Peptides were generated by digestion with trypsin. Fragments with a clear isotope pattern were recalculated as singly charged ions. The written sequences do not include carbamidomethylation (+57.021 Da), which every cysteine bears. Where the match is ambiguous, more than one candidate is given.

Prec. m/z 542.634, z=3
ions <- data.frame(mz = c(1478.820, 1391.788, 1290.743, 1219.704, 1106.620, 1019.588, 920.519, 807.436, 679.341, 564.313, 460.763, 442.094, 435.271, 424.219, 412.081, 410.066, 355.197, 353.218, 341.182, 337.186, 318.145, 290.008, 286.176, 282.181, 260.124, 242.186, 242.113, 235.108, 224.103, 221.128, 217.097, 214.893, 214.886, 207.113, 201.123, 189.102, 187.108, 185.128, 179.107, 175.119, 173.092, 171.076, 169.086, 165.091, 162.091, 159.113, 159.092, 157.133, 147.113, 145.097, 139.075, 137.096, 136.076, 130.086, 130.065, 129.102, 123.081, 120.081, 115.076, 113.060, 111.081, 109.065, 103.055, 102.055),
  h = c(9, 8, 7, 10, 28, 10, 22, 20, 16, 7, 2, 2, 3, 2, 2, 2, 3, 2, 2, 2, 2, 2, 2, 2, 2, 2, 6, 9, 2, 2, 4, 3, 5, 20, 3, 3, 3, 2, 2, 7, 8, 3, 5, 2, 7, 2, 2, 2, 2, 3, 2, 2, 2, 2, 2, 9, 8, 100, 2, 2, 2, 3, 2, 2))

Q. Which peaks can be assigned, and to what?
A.
175.12: y1 +R
435.27: y3 +FL
564.31: y4 +E
679.34: y5 +D
807.44: y6 +K
920.52: y7 +L
460.76: y7^2+
1019.59: y8 +V
1106.62: y9 +S
1219.70: y10 +L
1290.74: y11 +A
1391.79: y12 +T
1478.82: y13 +S
235.11: b2 +FS
217.10: b2-H2O
318.15: b3-H2O
207.11: a2
145.10: int(TA-CO)
157.13: int(AL-CO)
159.11: int(SV-CO)
173.09: int(TA)
185.13: int(AL)
187.11: int(SV)
201.12: int(LS)
242.11: int(STA-H2O)
242.19: int(LK)
260.12: int(STA)
286.18: int(TAL)
102.06: Imm-E
120.08: Imm-F

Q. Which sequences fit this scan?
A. FSTALSVLKDEFLR
Confidence: high, 99%
Also possible: none found

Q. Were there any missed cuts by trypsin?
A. The missed-cleavage count is 1, with no cut after K9.

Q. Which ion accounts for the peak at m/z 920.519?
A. The peak at m/z 920.519 comes from y7, that is, the last 7 residues (LKDEFLR), charge 1+.

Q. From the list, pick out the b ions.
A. b2.

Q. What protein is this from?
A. Uncharacterized protein LOC104219443 (LOC104219443, A0A1U7VU12, Nicotiana sylvestris), residues 882 to 895; it is shared, with other genes numbering 2.